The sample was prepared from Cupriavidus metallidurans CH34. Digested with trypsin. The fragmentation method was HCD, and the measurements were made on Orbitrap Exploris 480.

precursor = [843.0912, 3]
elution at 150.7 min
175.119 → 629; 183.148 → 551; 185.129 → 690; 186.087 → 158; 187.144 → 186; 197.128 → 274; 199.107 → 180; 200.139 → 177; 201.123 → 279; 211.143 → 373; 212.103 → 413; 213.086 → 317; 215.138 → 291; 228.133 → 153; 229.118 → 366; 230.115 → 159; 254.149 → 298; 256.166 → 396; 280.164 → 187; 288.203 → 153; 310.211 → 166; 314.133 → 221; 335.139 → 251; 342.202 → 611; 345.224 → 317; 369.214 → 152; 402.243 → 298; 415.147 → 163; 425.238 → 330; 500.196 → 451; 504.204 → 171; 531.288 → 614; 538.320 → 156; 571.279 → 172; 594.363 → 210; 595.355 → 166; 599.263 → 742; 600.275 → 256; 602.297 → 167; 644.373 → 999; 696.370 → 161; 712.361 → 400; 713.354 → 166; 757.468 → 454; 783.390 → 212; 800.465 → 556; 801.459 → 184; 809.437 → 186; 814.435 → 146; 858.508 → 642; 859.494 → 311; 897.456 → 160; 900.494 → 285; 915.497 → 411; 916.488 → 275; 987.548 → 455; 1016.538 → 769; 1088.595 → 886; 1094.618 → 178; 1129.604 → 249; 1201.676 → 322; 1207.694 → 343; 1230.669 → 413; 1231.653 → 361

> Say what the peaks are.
{"175.12": "y(1)", "288.20": "y(2)", "402.24": "y(3)", "531.29": "y(4)", "644.37": "y(5)", "757.47": "y(6)", "858.51": "y(7)", "987.55": "y(8)", "1088.60": "y(9)", "1201.68": "y(10)", "213.09": "b(2)", "314.13": "b(3)", "500.20": "b(5)", "599.26": "b(6)", "712.36": "b(7)", "783.39": "b(8)", "342.20": "internal EVI"}

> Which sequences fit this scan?
PDTGEVIANANDELTETLLENLR
Posterior probability: 0.99